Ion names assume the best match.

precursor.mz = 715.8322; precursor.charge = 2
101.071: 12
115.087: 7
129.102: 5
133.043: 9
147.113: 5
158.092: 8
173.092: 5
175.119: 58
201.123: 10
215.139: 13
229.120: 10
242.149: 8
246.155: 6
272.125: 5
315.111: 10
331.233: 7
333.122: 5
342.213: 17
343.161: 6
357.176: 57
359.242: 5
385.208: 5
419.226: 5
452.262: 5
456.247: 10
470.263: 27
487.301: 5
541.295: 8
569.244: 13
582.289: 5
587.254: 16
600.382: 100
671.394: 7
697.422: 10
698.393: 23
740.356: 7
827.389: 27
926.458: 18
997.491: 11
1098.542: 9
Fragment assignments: 147.11 = y1 +K; 419.23 = y4 +NSA; 582.29 = y5 +Y; 740.36 = y7 +SA; 827.39 = y8 +S; 926.46 = y9 +V; 997.49 = y10 +A; 1098.54 = y11 +T; 173.09 = b2 +AT; 333.12 = b3 +C(+57.02); 129.10 = y1-H2O; 201.12 = y2-NH3; 315.11 = b3-H2O; 133.04 = imm. C(cam)
First choice: ATC(+57.02)TAVSSAYNSAK
Reliability: 0.99
Modified residues: carbamidomethylation on C3 | Chemical formula: C58H95N17O23S | Monoisotopic mass: 1429.6507 Da | Intensity explained: 22% | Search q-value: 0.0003 | Protein's organism: Mus musculus | Measured neutral mass: 1429.650 Da | Order taken from the database: A1-T2, S8-A9, N11-A13

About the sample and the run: The sample analysed here came from Mus musculus. Conditions of this sample: genotype: wild type; material: heart; extract: integral membrane fraction (carbonate-extracted); time: adult. Digested with trypsin.